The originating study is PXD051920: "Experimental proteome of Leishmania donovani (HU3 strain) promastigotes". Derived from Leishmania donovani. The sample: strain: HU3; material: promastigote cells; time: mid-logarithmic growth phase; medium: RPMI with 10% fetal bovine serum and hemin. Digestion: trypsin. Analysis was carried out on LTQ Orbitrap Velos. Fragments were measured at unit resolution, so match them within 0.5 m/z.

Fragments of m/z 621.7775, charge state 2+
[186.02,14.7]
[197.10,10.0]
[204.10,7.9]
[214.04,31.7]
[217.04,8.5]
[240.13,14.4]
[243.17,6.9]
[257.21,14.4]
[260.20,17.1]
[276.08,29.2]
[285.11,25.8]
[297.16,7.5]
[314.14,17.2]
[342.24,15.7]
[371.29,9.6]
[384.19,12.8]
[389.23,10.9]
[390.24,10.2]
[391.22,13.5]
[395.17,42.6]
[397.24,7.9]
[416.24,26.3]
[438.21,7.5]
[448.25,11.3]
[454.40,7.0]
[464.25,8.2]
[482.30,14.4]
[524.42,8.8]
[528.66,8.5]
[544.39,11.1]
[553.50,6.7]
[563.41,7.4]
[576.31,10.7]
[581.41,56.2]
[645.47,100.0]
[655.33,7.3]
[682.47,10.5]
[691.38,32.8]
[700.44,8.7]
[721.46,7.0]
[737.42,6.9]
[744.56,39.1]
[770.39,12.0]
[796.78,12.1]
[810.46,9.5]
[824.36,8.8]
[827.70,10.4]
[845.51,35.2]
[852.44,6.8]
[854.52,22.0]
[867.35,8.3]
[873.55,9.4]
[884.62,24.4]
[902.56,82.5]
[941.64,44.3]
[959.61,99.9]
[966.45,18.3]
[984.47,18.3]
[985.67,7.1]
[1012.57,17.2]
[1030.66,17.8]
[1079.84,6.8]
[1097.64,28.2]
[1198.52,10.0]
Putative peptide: C[+57.0215]DLYSGVGDTR, 90%
Modifications: carbamidomethylation on C1
Molecular formula: C50H79N15O20S
Explained intensity: 11%
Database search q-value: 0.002
Peak identities: 276.08 (b2 or y2), 371.29 (b3-H2O), 389.23 (b3), 391.22 (y3), 448.25 (y4), 691.38 (y7), 852.44 (b8), 854.52 (y8)